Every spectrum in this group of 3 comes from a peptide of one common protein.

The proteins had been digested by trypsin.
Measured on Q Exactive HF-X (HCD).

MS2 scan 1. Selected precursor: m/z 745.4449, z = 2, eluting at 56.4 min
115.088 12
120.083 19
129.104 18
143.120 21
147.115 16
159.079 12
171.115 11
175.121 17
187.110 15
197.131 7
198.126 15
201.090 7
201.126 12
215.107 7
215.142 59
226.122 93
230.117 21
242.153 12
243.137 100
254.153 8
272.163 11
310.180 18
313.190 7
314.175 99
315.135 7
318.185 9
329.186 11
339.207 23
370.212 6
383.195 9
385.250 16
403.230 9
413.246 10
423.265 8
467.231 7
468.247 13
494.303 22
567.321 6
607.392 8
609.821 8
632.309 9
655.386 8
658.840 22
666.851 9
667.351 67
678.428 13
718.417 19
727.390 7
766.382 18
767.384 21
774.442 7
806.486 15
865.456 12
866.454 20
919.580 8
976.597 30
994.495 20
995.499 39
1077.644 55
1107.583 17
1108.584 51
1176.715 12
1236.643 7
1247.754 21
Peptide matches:
1. IEAVTGLQAIALYK (firm)
What each peak is: b2+ = 243.137 | b3+ = 314.175 | a2+ = 215.142 | y10+ = 1077.644 | y9+ = 976.597 | y4+ = 494.303 | y12+ = 1247.754 | y1-H2O+ = 129.104 | y2+ = 310.180 | a4+ = 385.250 | y1+ = 147.115 | y7+ = 806.486 | y6+ = 678.428 | y11+ = 1176.715 | internal AVTG = 329.186 | internal AVT = 272.163 | b4+ = 413.246 | y3+ = 423.265 | y5+ = 607.392 | y8+ = 919.580 | internal LQA = 313.190 | internal GLQA = 370.212
Apparently also in the isolation window: GVPQIEVTFDIDR [z=2] - y1+ = 175.121 | b3+ = 254.153 | y6+ = 766.382 | y7+ = 865.456 | y8+ = 994.495 | y9+ = 1107.583

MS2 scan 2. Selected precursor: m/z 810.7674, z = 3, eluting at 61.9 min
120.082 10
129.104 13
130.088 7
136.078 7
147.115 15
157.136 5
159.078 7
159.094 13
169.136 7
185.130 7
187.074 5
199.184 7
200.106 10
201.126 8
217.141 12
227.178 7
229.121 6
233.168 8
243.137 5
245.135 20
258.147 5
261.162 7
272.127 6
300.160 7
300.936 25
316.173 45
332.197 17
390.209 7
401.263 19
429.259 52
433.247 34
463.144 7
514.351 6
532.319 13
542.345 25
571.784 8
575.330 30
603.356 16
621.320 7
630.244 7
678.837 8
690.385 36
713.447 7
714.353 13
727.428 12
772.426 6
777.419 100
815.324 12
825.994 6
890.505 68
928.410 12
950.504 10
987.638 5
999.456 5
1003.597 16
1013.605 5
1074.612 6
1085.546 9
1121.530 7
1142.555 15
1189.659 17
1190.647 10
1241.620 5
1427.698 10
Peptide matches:
1. IMAIIGQDDQGVDALLSSAVTGQK (firm)
What each peak is: y8+ = 777.419 | y9+ = 890.505 | b4+ = 429.259 | b3+ = 316.173 | y7+ = 690.385 | y4+ = 433.247 | b5+ = 542.345 | b2+ = 245.135 | a4+ = 401.263 | y3+ = 332.197 | y12+ = 1189.659 | y6+ = 603.356 | y10+ = 1003.597 | y1+ = 147.115 | b11+ = 1142.555 | y1-H2O+ = 129.104 | y5+ = 532.319 | a2+ = 217.141 | b7+ = 727.428 | b14+ = 1427.698 | b10+ = 1085.546 | internal LS = 201.126 | internal SA = 159.078 | internal II-CO = 199.184 | internal AI = 185.130 | internal II = 227.178 | internal DAL = 300.160 | y1-NH3+ = 130.088 | a5+ = 514.351 | internal GVD = 272.127 | y2-NH3+ = 258.147 | internal AI-CO = 157.136 | internal DA = 187.074

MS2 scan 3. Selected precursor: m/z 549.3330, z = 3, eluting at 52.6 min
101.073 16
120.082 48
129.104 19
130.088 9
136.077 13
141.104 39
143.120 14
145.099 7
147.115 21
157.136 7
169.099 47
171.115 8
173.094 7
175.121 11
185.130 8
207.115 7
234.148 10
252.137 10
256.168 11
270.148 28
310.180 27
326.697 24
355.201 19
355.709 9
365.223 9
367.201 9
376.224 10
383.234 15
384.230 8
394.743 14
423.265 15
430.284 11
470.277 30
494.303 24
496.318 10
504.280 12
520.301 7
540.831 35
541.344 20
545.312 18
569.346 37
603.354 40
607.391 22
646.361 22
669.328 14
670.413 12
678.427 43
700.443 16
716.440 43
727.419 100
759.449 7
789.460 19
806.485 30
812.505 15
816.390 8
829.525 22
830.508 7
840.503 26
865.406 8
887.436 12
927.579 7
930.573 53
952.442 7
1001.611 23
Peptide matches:
1. RIEAVTGLQAIALYK (firm)
What each peak is: b7+ = 727.419 | y6+ = 678.427 | b5+ = 569.346 | b4+ = 470.277 | y7+ = 806.485 | y2+ = 310.180 | b8+ = 840.503 | b6-H2O++ = 326.697 | y4+ = 494.303 | y5+ = 607.391 | y1+ = 147.115 | y7-NH3+ = 789.460 | y1-H2O+ = 129.104 | Q immonium = 101.073 | y3+ = 423.265 | a8+ = 812.505 | internal AV-CO = 143.120 | Y immonium = 136.077 | internal AIA = 256.168 | y1-NH3+ = 130.088 | internal QAIA = 384.230 | internal AI = 185.130 | internal AV = 171.115 | b10++ = 520.301 | internal AI-CO = 157.136

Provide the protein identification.
Alanine--tRNA ligase (alaS, A0AB35G0M1, Leuconostoc gelidum).

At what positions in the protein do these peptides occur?
IMAIIGQDDQGVDALLSSAVTGQK (480-503), RIEAVTGLQAIALYK (711-725), IEAVTGLQAIALYK (712-725).

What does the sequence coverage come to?
4% of the protein: 39 of 893 residues.